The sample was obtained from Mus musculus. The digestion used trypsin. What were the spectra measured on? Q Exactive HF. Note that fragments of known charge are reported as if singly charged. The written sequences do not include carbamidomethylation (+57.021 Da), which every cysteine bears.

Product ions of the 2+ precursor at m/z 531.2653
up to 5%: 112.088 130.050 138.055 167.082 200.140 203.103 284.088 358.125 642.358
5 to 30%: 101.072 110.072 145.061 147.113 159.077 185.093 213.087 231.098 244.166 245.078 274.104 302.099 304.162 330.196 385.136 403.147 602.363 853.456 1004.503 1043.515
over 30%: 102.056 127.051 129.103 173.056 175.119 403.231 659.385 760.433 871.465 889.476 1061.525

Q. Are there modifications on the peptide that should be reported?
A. No reportable modification.

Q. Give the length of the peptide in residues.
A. A total of 10 residues.

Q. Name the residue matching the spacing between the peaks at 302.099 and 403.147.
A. The two peaks differ by 101.048; this matches threonine (T), residue mass 101.048.

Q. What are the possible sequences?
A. GDETGAKVER
Confidence: 0.99
Runners-up: -

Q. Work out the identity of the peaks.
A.
175.119,y1
304.162,y2
403.231,y3
602.363,y5
659.385,y6
330.196,y6 2+
760.433,y7
889.476,y8
1004.503,y9
173.056,b2
302.099,b3
403.147,b4
642.358,y6-NH3
871.465,y8-H2O
284.088,b3-H2O
385.136,b4-H2O
145.061,a2
274.104,a3
1061.525,p
159.077,TG internal
200.140,AK internal
203.103,ET-CO internal
213.087,ET-H2O internal
231.098,ET internal
245.078,DE internal
102.056,E immonium
112.088,R-NH3 immonium

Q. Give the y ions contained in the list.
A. y1, y2, y3, y5, y6, y7, y8 and y9.

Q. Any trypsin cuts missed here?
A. Yes: after K7 (1 in all).

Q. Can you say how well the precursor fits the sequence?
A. From the calculated m/z, 531.2647, an error of +1.1 ppm follows.

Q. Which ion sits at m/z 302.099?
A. m/z 302.099 represents b3, namely the first 3 residues (GDE), charge 1+.